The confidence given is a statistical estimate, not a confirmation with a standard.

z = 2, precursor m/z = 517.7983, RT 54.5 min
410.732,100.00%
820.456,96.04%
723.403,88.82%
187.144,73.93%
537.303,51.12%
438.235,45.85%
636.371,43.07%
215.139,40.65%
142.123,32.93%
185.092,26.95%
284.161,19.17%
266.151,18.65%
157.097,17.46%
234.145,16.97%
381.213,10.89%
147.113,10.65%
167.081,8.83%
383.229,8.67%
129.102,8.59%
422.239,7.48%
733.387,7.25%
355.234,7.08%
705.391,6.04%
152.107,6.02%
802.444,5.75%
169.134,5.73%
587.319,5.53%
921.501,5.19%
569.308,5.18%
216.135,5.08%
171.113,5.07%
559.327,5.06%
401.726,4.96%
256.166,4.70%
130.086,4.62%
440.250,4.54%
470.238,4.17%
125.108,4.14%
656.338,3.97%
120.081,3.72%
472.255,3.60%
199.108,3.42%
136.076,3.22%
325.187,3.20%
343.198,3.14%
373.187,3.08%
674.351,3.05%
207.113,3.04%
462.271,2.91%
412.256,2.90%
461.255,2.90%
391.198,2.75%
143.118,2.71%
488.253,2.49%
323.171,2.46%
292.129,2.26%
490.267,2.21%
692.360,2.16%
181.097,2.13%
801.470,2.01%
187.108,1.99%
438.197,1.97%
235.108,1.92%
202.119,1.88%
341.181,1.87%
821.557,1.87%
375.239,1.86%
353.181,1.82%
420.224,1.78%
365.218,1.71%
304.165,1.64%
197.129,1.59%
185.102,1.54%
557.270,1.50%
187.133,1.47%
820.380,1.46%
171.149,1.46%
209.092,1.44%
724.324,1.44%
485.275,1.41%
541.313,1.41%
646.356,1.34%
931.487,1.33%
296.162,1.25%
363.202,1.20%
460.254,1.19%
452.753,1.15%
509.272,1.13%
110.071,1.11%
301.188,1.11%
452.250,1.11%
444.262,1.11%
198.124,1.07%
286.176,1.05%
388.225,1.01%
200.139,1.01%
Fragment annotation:
mz,ion
147.113,y1 +K
234.145,y2 +S
381.213,y3 +F
438.235,y4 +G
537.303,y5 +V
636.371,y6 +V
723.403,y7 +S
820.456,y8 +P
410.732,y8²⁺
921.501,y9 +T
461.255,y9²⁺
215.139,b2 +IT
129.102,y1-H2O
130.086,y1-NH3
216.135,y2-H2O
363.202,y3-H2O
420.224,y4-H2O
705.391,y7-H2O
802.444,y8-H2O
401.726,y8-H2O²⁺
452.250,y9-H2O²⁺
197.129,b2-H2O
187.144,a2
157.097,internal-VG
167.081,internal-PS-H2O
171.113,internal-TP-CO
181.097,internal-TP-H2O
185.092,internal-PS
187.108,internal-SV
199.108,internal-TP
207.113,internal-FS-CO
235.108,internal-FS
256.166,internal-VVG
266.151,internal-PSV-H2O
284.161,internal-PSV
286.176,internal-SVV
292.129,internal-GFS
304.165,internal-VGF
343.198,internal-SVVG
383.229,internal-PSVV
391.198,internal-VGFS
440.250,internal-PSVVG
587.319,internal-PSVVGF
120.081,Imm-F
452.753,y9-H2O²⁺ M+1
Plausible peptides:
1. ITPSVVGFSK, probability 99%
Modifications: none; Chemical formula: C48H79N11O14; Monoisotopic mass: 1033.5808 Da; Precursor mass error: +1.2 ppm; Share of listed intensity explained: 83%; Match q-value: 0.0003; From protein: Chaperone protein DnaK (dnaK, A0A857DFR9); Protein positions: 35-44; Precursor neutral mass: 1033.582 Da

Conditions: The biological material was derived from Dehalobacter restrictus. Proteolysis: trypsin. Peptides were fragmented with HCD and the spectra were recorded on Orbitrap Exploris 480.